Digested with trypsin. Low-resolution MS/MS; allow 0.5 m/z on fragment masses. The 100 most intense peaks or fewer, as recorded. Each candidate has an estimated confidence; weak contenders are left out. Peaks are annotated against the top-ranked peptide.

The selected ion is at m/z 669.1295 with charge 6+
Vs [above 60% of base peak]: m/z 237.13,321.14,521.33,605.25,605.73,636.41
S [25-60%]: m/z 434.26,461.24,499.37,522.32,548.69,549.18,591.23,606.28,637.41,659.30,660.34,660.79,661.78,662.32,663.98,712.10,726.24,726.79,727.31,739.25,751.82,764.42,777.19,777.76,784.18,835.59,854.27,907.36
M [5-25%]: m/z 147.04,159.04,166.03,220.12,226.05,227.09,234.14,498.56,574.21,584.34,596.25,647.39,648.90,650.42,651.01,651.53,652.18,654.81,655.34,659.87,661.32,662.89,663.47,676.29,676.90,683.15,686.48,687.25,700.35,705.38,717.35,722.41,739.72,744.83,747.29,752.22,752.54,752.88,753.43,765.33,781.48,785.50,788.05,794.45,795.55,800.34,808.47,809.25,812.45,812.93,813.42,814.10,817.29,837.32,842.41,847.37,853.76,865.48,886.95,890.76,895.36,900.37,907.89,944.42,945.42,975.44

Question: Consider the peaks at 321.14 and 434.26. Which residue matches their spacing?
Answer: The distance between the peaks is 113.12, which fits the residue mass of leucine or isoleucine (L/I), 113.08.

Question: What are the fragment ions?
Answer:
- y(1), 147.04
- y(2), 234.14
- y(3), 321.14
- y(4), 434.26
- y(5), 521.33
- y(6), 636.41
- y(7), 764.42
- b(2), 237.13
- b(10)^2, 605.25
- b(12)^2, 726.24
- y(5) 13C, 522.32
- y(6) 13C, 637.41

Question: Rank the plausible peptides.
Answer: VHTEC[Carbamidomethyl]C[Carbamidomethyl]HGDLLEC[Carbamidomethyl]ADDRADLAKYIC[Carbamidomethyl]ENQDSISSK (high)

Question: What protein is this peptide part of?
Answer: Albumin (ALB, P02768), residues 265 to 298.

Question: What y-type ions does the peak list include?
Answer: y1, y2, y3, y4, y5, y6 and y7.

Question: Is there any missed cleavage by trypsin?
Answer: 2 found, after R17 and K22.